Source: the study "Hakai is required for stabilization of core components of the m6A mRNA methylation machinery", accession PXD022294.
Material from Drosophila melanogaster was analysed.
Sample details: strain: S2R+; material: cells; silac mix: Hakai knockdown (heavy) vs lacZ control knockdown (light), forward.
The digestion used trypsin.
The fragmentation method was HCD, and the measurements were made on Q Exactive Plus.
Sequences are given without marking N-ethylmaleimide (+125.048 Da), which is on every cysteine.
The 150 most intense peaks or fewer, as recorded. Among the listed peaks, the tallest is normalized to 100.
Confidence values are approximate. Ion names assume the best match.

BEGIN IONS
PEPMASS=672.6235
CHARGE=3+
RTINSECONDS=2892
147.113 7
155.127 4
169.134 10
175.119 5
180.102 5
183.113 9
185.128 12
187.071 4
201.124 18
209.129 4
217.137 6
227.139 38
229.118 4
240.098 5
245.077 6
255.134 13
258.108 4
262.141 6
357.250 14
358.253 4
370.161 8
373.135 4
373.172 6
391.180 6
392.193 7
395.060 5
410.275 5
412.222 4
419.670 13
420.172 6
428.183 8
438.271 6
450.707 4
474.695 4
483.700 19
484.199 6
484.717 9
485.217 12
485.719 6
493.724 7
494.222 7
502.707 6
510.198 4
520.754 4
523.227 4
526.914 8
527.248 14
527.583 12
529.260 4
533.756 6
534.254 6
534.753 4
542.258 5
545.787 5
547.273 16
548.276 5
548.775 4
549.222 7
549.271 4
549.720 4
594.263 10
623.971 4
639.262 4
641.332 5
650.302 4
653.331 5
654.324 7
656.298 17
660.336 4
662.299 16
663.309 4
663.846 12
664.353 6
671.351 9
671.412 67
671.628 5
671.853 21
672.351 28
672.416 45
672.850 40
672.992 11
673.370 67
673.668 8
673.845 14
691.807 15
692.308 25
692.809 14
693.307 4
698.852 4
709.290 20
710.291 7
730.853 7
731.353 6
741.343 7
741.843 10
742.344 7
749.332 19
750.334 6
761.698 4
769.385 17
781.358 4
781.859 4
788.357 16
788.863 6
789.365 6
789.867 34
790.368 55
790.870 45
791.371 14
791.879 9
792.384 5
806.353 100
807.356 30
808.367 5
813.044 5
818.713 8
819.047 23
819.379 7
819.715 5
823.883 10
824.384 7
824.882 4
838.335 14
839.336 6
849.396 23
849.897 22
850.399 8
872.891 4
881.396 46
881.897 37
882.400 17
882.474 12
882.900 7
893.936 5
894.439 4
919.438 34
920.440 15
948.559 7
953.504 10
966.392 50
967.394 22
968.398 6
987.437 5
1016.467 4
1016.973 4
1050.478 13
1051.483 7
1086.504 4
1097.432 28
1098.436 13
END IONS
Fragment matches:
147.11: y1 +K
262.14: y2 +D
391.18: y3 +E
547.27: y5 +GV
662.30: y6 +N(deam)
749.33: y7 +S
806.35: y8 +G
919.44: y9 +L
1050.48: y10 +M
523.23: b6
594.26: b7 +A
709.29: b8 +D
838.34: b9 +E
419.67: b9++
966.39: b10 +Q
483.70: b10++
1097.43: b11 +M
549.22: b11++
373.17: y3-H2O
529.26: y5-H2O
474.70: b10-H2O++
373.14: DEQ internal
420.17: b9++ isotope
484.20: b10++ isotope
548.28: y5 isotope
549.72: b11++ isotope
710.29: b8 isotope
750.33: y7 isotope
807.36: y8 isotope
839.34: b9 isotope
920.44: y9 isotope
967.39: b10 isotope
968.40: b10 2nd isotope
1051.48: y10 isotope
1098.44: b11 isotope
Interpretation: AAHADGADEQMLGSN(deam)GVEDK
Conf.: 90%
Molecular formula: C80H126N24O35S
Monoisotopic mass: 2014.8538 Da
Intensity explained: 29%
Cleavages seen: 13 of 19
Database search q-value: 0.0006
Organism: Drosophila melanogaster
Precursor neutral mass: 2014.849 Da
Order not shown by the fragments: A1-G6, G16-V17